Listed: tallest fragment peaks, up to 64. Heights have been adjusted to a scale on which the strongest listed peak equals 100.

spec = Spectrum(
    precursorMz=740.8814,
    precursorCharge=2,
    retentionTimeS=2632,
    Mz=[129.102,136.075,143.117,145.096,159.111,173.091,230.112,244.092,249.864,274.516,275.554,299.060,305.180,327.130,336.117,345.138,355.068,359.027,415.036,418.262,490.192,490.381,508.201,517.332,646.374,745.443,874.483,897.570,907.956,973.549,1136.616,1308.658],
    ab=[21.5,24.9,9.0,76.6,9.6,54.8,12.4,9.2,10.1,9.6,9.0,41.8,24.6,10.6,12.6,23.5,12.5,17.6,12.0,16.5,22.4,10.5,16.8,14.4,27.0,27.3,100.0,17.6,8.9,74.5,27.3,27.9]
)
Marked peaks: 129.102 [y1-18] | 136.075 [imm. Y] | 145.096 [a2] | 173.091 [b2] | 230.112 [b3] | 244.092 [internal AGD] | 305.180 [y3] | 327.130 [b4-18] | 336.117 [internal GDY] | 345.138 [b4] | 418.262 [y4] | 490.192 [b5-18] | 508.201 [b5] | 517.332 [y5] | 646.374 [y6] | 745.443 [y7] | 874.483 [y8] | 973.549 [y9] | 1136.616 [y10] | 1308.658 [y12]
Likeliest peptide: TAGDYVEVEVLGTK
Probability correct: 99%
Formula: C65H105N15O24
Calculated mass: 1479.7457 Da
Intensity explained: 79%
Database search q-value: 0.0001
Neutral mass: 1479.748 Da
Stretches of unproven order: T1-A2, G12-K14

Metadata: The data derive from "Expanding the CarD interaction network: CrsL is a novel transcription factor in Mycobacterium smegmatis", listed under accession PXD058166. Sample: Mycolicibacterium smegmatis. Recorded for this sample: material: cells; genotype: ApeB-FLAG; treatment: anhydrotetracycline induction; dose: 10 ng/mL anhydrotetracycline; time: stationary phase (24 h); medium: Middlebrook 7H9 with 0.2% glycerol and 0.05% Tween 80; extract: anti-FLAG immunoprecipitation eluate. Protease used: trypsin. The instrument in this experiment was Orbitrap Fusion Lumos; ions were fragmented by HCD.